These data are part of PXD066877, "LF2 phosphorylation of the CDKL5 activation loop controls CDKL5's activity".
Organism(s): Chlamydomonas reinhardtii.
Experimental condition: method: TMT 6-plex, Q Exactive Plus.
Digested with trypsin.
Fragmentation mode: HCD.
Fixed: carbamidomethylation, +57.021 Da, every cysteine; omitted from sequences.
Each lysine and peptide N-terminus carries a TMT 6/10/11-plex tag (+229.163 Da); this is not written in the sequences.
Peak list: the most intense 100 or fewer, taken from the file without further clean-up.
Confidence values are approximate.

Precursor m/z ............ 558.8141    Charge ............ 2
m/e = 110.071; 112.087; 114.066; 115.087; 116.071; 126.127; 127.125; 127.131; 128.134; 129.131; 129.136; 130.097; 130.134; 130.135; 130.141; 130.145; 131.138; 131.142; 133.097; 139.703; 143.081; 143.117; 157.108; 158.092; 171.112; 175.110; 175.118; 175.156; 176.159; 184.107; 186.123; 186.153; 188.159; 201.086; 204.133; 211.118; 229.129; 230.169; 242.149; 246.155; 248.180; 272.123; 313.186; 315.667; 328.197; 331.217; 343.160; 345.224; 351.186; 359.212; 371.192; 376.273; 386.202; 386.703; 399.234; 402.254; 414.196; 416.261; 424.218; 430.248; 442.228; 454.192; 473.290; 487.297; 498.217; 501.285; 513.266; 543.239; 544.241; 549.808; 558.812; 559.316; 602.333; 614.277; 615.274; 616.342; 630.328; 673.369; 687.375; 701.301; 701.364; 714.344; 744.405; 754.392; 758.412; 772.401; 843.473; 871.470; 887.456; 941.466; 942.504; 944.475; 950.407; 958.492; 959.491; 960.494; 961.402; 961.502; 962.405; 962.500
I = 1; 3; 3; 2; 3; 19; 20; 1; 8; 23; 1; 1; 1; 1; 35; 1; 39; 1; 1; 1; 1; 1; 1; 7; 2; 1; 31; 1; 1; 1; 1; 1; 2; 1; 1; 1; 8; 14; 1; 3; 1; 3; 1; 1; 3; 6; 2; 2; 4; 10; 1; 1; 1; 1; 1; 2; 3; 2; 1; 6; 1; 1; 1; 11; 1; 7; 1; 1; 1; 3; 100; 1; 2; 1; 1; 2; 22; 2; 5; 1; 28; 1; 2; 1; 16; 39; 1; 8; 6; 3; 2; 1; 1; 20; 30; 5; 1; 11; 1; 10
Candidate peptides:
  EAAEAAVAR (confidence 99%)
Modified residues: only the fixed ones
Molecular formula: C44[13C]4H82N13[15N]O16
Monoisotopic mass: 1115.6138 Da
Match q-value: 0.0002
Protein: Gbp1p (GBP1, Q39568)
Protein's organism: Chlamydomonas reinhardtii
Residues the ladder does not order: none
Assignments:
m/z 558.812: precursor^2
m/z 772.401: b6
m/z 131.138: reporter ion
m/z 130.141: reporter ion
m/z 175.118: y1
m/z 701.364: b5
m/z 129.131: reporter ion
m/z 630.328: b4
m/z 127.125: reporter ion
m/z 126.127: reporter ion
m/z 758.412: y8
m/z 230.169: intact tag
m/z 487.297: y5
m/z 359.212: b1
m/z 871.470: b7
m/z 128.134: reporter ion
m/z 229.129: y2-NH3
m/z 158.092: y1-NH3
m/z 501.285: b3
m/z 331.217: a1
m/z 430.248: b2
m/z 687.375: y7
m/z 246.155: y2
m/z 272.123: internal AAE
m/z 112.087: imm(R-NH3)
m/z 549.808: precursor-H2O^2
m/z 328.197: y3-NH3
m/z 942.504: b8
m/z 343.160: internal AAEA
m/z 115.087: internal AA-CO
m/z 744.405: a6
m/z 602.333: a4
m/z 402.254: a2
m/z 616.342: y6
m/z 673.369: a5
m/z 345.224: y3
m/z 416.261: y4
m/z 171.112: internal AV
m/z 143.117: internal AV-CO
m/z 473.290: a3
m/z 201.086: internal AE
m/z 157.108: y1-H2O
m/z 242.149: internal AAV
m/z 843.473: a7
m/z 143.081: internal AA
m/z 131.142: reporter ion
m/z 130.145: reporter ion
m/z 399.234: y4-NH3
m/z 754.392: b6-H2O
m/z 371.192: internal EAAV
m/z 130.135: reporter ion
m/z 313.186: internal AAVA
m/z 130.134: reporter ion
m/z 129.136: reporter ion
m/z 127.131: reporter ion
m/z 559.316: precursor^2 isotope